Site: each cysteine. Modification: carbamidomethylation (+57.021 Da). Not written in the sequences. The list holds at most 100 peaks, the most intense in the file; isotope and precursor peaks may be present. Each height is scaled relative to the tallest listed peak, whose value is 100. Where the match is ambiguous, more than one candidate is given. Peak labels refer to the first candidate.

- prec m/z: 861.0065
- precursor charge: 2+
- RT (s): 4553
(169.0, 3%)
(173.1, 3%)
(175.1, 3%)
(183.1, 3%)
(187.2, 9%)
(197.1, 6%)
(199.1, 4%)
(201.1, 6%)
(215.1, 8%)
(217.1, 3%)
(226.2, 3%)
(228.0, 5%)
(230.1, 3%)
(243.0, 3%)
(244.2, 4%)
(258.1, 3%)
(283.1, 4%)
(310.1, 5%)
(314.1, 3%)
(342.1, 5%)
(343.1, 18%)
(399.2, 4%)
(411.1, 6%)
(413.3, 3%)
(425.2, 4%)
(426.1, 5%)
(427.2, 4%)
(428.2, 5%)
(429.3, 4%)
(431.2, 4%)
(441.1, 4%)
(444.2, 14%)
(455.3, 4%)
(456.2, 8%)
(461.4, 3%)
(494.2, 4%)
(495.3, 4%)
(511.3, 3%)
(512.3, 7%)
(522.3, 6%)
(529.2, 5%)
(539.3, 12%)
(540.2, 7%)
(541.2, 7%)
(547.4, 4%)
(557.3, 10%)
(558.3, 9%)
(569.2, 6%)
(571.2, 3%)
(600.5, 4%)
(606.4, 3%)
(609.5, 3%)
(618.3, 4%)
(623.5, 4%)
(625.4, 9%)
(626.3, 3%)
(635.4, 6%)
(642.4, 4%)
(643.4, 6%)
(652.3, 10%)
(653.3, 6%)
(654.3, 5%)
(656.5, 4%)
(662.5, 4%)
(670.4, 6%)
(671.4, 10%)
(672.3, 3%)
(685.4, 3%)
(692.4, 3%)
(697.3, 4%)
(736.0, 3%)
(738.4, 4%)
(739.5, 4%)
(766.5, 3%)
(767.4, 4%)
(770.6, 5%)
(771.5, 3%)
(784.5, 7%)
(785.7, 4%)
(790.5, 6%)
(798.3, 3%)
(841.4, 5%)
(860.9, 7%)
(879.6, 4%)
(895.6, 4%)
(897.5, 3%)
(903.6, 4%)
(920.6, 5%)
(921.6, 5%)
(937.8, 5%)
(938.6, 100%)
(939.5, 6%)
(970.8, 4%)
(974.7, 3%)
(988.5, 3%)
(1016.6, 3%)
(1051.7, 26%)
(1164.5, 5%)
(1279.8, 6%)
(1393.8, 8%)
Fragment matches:
495.3	y4
623.5	y5
770.6	y6
938.6	y8
1051.7	y9
1279.8	y11
1393.8	y12
215.1	b2
557.3	b5
670.4	b6
606.4	y5-17
921.6	y8-17
197.1	b2-18
310.1	b3-18
425.2	b4-17
539.3	b5-18
652.3	b6-18
766.5	b7-17
187.2	a2
642.4	a6
771.5	y6 isotope
939.5	y8 isotope
Hits:
1) ITLNDLIPAFQNLLK(+8.01): 0.99
Modified residues: a heavy SILAC label on K15; Calculated mass: 1720.0015 Da; Matched intensity: 40%; Bond coverage: 9 of 14; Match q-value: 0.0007; Protein match: Serine/threonine-protein phosphatase 2A 65 kDa regulatory subunit A beta isoform (PPP2R1B, P30154); Residues: 290-304; Organism: Homo sapiens; Precursor neutral mass: 1719.998 Da

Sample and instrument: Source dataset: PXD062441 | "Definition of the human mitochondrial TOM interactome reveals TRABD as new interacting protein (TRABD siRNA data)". The biological material was derived from Homo sapiens. Experimental condition: strain: HEK293 Flp-In T-REx; material: whole cell lysate; medium: SILAC DMEM high glucose with 10% dialyzed FBS; time: 72 h after siRNA transfection; silac mix: TRABD siRNA versus non-targeting siRNA. Protein digestion was performed with trypsin. Mass spectrometer Orbitrap Ascend, fragmentation HCD. Low-resolution MS/MS; allow 0.5 m/z on fragment masses.